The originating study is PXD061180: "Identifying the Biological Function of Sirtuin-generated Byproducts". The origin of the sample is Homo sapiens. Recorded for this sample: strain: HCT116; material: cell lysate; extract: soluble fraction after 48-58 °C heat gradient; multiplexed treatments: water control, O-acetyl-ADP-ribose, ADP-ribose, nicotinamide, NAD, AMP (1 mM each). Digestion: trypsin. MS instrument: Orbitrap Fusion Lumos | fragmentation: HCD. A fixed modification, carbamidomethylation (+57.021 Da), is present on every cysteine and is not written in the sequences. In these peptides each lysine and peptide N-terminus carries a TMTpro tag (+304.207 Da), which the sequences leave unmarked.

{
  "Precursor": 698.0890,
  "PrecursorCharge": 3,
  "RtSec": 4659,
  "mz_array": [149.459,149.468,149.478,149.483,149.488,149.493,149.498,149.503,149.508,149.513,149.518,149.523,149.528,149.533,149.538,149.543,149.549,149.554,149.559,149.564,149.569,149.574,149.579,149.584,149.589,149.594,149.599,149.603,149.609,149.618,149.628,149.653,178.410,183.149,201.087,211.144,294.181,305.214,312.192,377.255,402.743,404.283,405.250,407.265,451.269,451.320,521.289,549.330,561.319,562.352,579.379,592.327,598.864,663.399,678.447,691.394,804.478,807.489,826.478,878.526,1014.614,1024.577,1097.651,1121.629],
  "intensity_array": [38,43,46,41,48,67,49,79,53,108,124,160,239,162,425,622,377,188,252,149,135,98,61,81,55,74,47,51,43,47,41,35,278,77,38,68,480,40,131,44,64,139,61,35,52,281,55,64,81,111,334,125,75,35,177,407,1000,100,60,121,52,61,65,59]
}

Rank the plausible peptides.
* TDAVLPLTVAEVQK (firm)

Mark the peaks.
b5 804.48
PLT-H2O internal 294.18
b4 691.39
y2 579.38
y1 451.32
y3 678.45
PLT internal 312.19
b3 592.33
y5 878.53
y2-NH3 562.35
y4 807.49
b8-H2O 1097.65
b2 521.29
b7 1014.61
intact tag 305.21
a4 663.40

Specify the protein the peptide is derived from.
Mesothelin (MSLN, Q13421), residues 536 to 549.